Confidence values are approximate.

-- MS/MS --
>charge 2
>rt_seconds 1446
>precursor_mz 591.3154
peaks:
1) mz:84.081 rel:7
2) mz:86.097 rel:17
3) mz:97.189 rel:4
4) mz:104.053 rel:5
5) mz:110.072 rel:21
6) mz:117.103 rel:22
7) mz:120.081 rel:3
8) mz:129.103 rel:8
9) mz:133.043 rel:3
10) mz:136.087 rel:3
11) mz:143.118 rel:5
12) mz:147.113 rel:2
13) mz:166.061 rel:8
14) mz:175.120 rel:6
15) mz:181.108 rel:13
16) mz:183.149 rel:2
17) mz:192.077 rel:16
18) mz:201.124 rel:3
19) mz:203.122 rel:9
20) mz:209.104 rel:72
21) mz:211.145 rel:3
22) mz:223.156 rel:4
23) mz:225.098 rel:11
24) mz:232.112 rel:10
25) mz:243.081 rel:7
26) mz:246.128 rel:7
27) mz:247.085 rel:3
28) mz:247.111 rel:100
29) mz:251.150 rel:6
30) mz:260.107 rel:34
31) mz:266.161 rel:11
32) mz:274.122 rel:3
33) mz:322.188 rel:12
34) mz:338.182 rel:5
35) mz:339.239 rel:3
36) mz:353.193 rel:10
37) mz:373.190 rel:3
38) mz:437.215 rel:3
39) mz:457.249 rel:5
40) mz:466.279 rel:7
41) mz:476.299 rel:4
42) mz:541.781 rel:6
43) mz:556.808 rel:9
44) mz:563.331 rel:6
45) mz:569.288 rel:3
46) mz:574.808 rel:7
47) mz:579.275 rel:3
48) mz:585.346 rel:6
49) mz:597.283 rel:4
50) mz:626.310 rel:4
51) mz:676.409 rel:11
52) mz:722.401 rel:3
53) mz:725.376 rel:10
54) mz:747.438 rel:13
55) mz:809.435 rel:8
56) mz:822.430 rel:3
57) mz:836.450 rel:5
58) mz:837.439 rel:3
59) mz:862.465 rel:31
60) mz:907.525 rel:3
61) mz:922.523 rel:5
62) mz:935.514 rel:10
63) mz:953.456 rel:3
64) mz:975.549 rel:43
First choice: VC[+57.0215]ISHKPLPM
Confidence in the match: 0.99
Monoisotopic mass: 1180.6097 Da
Precursor mass error: +5.6 ppm
Bond coverage: 8 of 9
Specificity: one end was not made by the enzyme
Residues the ladder does not order: P9-M10
Matched peaks: y2 247.11; y4 457.25; y5 585.35; y6 722.40; y7 809.44; y8 922.52; y9++ 541.78; b2 260.11; b3 373.19; b5 597.28; b6 725.38; b7 822.43; b8 935.51; y6-NH3++ 353.19; b5-H2O 579.28; a2 232.11; a5 569.29; a8 907.53; internal-ISH 338.18; internal-KPL 339.24; internal-ISHK 466.28; internal-HKPL 476.30; imm(K-NH3) 84.08; imm(L/I) 86.10; imm(M) 104.05; imm(H) 110.07; imm(C(cam)) 133.04

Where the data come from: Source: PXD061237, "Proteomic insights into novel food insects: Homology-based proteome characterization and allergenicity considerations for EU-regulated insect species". Enzyme: trypsin. The experiment used Q Exactive HF as its mass spectrometer.